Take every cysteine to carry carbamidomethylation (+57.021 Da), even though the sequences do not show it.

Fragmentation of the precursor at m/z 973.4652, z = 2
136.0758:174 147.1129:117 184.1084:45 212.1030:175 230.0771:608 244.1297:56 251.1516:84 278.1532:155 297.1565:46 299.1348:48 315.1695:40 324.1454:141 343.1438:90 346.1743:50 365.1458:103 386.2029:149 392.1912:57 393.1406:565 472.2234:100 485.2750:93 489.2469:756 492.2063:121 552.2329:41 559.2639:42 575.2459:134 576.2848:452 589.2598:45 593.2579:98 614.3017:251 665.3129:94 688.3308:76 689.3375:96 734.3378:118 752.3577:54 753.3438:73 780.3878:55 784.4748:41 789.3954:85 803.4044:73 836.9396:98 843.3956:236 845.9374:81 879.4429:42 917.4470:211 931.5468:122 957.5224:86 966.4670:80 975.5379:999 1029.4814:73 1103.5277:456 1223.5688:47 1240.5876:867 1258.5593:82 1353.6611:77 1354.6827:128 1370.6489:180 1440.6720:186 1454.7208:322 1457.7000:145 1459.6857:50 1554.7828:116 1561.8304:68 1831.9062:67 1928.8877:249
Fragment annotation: immonium Y (136.0758), y1 (147.1129), int(PN-CO) (184.1084), int(PN) (212.1030), b2 (230.0771), int(IH) (251.1516), y2 (278.1532), int(SPN) (299.1348), int(HW) (324.1454), int(PNM) (343.1438), a3 (365.1458), y3 (392.1912), b3 (393.1406), y4-NH3 (472.2234), y4 (489.2469), b4 (492.2063), int(HWNN) (552.2329), y5-NH3 (559.2639), b5-H2O (575.2459), y5 (576.2848), b5 (593.2579), b6-H2O (688.3308), y7 (803.4044), b7 (843.3956), y8 (917.4470), b8 (1029.4814), y9 (1103.5277), y10-NH3 (1223.5688), y10 (1240.5876), y11 (1353.6611), b11 (1370.6489), b12-NH3 (1440.6720), y12 (1454.7208), b12 (1457.7000)
First choice: DNYVTIHWNNISPNMK - confident
PTMs: none
Explained intensity: 66%
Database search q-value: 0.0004
From protein: Metalloendopeptidase (NEMVEDRAFT_v1g104208, A7S4I5)
Species: Nematostella vectensis
Measured neutral mass: 1944.916 Da
Order not fixed by the main ion series: D1-N2, N10-I11

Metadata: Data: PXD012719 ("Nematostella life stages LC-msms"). Source species: Nematostella vectensis. The sample was digested using trypsin. Acquisition was done on Q Exactive. Multiply charged fragments may be listed at their singly charged m/z, since the data were charge-deconvoluted.